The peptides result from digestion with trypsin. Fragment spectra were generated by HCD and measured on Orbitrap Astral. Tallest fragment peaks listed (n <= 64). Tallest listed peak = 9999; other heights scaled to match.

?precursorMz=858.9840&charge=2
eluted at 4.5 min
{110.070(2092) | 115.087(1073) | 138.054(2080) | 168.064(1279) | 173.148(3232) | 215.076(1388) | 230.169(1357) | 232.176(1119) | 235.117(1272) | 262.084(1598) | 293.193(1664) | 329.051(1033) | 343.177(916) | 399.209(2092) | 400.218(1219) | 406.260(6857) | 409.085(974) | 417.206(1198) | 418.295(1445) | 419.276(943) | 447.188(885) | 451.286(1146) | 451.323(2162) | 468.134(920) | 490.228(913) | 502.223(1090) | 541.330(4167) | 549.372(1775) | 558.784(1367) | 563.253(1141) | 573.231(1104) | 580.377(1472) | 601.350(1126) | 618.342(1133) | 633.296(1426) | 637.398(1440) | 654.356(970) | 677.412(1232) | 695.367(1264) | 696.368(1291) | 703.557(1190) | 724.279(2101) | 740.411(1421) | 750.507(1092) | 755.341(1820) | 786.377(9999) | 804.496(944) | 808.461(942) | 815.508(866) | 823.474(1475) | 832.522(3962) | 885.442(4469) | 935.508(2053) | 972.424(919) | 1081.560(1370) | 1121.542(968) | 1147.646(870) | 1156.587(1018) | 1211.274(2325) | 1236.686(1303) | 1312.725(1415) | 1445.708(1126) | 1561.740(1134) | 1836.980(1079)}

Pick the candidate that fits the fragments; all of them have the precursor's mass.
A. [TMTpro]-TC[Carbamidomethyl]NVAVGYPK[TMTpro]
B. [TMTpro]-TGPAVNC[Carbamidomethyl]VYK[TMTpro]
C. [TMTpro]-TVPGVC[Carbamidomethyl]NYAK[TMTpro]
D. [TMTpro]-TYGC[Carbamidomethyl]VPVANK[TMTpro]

The answer is D, [TMTpro]-TYGC[Carbamidomethyl]VPVANK[TMTpro].

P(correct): 0.98
Labelled peaks:
* 406.260 = b1
* 451.323 = y1
* 541.330 = a2
* 786.377 = b4
* 832.522 = y5
* 885.442 = b5
* 1081.560 = b7